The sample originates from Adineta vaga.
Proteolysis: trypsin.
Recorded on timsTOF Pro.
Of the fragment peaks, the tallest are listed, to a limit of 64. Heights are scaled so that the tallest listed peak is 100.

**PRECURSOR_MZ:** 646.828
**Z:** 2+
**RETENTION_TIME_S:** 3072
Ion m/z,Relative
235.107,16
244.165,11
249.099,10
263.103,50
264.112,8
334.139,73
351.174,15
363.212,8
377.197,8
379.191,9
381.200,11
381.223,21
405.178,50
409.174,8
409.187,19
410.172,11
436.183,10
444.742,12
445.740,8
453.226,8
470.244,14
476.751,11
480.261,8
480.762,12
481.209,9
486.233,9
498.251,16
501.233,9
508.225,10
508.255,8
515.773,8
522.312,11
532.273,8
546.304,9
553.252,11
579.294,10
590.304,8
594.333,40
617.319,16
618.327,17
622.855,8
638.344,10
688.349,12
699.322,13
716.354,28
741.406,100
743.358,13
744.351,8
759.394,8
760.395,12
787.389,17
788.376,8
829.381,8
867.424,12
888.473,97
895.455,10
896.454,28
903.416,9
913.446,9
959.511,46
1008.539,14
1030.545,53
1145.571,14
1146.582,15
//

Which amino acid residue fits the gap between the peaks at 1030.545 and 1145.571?
Here the gap is 115.026, a match for aspartate (D) with its residue mass of 115.027.

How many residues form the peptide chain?
Length: 11 residues.

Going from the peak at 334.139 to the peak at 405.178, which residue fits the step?
Subtraction gives 71.039, which matches the residue mass of alanine (A) (71.037).

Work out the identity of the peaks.
244.165 is y2; 381.223 is y3; 594.333 is y5; 741.406 is y6; 888.473 is y7; 444.742 is y7 2+; 959.511 is y8; 480.261 is y8 2+; 1030.545 is y9; 515.773 is y9 2+; 1145.571 is y10; 263.103 is b2; 334.139 is b3; 405.178 is b4; 699.322 is b6; 363.212 is y3-H2O; 235.107 is a2; 409.187 is internal FFN; 508.255 is internal FFNV; 1146.582 is y10 isotope

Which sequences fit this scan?
FDAAFFNVHPK 0.99

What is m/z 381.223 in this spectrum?
m/z 381.223 = y3; the last 3 residues (HPK), charge 1+.